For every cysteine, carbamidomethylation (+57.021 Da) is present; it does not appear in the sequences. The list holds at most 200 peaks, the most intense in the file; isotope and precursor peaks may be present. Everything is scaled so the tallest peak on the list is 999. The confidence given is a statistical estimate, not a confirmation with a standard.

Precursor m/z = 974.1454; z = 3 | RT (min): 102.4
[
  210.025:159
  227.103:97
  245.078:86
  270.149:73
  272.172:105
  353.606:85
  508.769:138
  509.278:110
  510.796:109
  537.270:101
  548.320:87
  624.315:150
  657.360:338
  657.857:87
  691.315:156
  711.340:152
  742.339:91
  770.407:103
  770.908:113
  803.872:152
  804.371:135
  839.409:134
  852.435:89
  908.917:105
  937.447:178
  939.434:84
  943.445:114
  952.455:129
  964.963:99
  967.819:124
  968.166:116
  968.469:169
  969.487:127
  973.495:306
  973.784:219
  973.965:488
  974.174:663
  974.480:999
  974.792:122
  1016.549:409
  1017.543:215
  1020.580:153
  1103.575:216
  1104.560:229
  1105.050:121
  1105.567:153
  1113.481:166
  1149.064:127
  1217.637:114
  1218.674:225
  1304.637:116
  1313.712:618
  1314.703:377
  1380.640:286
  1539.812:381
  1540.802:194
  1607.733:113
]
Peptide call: ALQSHSSPEGKEEPEPLSPELEYIPR as its M+1 isotope, 40%
Peak labels: 272.172 y2 | 548.320 y4 | 1016.549 y8 | 1103.575 y9 | 1313.712 y11 | 657.360 y11²⁺ | 1539.812 y13 | 770.407 y13²⁺ | 624.315 b6 | 711.340 b7 | 937.447 b9 | 1380.640 b13 | 803.872 b15²⁺ | 952.455 b18²⁺ | 943.445 b18-H2O²⁺ | 967.819 precursor-H2O³⁺ | 227.103 internal PE | 657.857 y11²⁺ M+1 | 770.908 y13²⁺ M+1 | 804.371 b15²⁺ M+1

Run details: Organisms in this study: Homo sapiens and Mus musculus. Digestion: trypsin. Spectrometer: Q Exactive.